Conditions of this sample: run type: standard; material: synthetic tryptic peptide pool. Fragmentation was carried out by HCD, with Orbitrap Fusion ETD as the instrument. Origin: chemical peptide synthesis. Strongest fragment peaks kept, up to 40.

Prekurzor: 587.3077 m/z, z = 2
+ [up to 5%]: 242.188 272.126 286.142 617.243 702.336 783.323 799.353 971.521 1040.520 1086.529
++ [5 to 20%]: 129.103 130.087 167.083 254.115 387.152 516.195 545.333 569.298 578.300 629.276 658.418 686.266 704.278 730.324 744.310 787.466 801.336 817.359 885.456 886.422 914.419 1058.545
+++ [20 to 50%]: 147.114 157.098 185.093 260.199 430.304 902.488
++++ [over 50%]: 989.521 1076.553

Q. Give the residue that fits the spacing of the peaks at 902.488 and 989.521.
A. The match is serine (S): gap 87.033, residue mass 87.032.

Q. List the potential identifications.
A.
1. PSSDELDGIIK (very high)

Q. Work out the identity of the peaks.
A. y1-H2O = 129.10, y1-NH3 = 130.09, y1 = 147.11, a2 = 157.10, b2-H2O = 167.08, b2 = 185.09, y2-H2O = 242.19, b3-H2O = 254.12, y2 = 260.20, b3 = 272.13, internal-LDG = 286.14, b4 = 387.15, y4 = 430.30, b5 = 516.20, y5 = 545.33, precursor-H2O^2 = 578.30, b6 = 629.28, y6 = 658.42, b7 = 744.31, b8-H2O = 783.32, y7 = 787.47, b8 = 801.34, y8-NH3 = 885.46, a9 = 886.42, y8 = 902.49, b9 = 914.42, y9 = 989.52, y10-H2O = 1058.55, y10 = 1076.55

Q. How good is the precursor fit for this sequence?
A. The computed m/z is 587.3035; the error is therefore +7.1 ppm.